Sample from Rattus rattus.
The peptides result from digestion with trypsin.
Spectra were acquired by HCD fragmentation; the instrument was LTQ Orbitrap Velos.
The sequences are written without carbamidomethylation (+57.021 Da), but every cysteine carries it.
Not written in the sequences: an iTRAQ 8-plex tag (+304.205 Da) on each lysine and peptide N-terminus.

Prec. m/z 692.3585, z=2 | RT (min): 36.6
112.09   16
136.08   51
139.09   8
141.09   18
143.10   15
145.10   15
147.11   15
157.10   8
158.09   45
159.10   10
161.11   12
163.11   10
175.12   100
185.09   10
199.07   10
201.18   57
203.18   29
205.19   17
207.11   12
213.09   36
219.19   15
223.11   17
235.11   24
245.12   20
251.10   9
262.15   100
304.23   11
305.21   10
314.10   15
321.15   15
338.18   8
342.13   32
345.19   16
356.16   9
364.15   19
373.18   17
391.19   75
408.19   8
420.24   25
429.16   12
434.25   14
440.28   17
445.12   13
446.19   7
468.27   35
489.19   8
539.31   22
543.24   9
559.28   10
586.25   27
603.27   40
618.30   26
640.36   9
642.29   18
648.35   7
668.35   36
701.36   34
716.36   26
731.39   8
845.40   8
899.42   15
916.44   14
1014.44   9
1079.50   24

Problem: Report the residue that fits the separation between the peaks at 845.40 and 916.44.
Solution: Taking the difference yields 71.04, in agreement with alanine (A), residue mass 71.04.

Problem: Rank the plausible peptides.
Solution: {"YAEIPDESR": "99%"}

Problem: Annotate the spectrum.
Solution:
* 175.12 = y1
* 262.15 = y2
* 391.19 = y3
* 603.27 = y5
* 716.36 = y6
* 845.40 = y7
* 916.44 = y8
* 468.27 = b1
* 539.31 = b2
* 668.35 = b3
* 158.09 = y1-NH3
* 245.12 = y2-NH3
* 373.18 = y3-H2O
* 489.19 = y4-NH3
* 586.25 = y5-NH3
* 440.28 = a1
* 640.36 = a3
* 185.09 = internal-PD-CO
* 213.09 = internal-PD
* 342.13 = internal-PDE
* 429.16 = internal-PDES
* 112.09 = Imm-R-NH3
* 136.08 = Imm-Y
* 305.21 = intact tag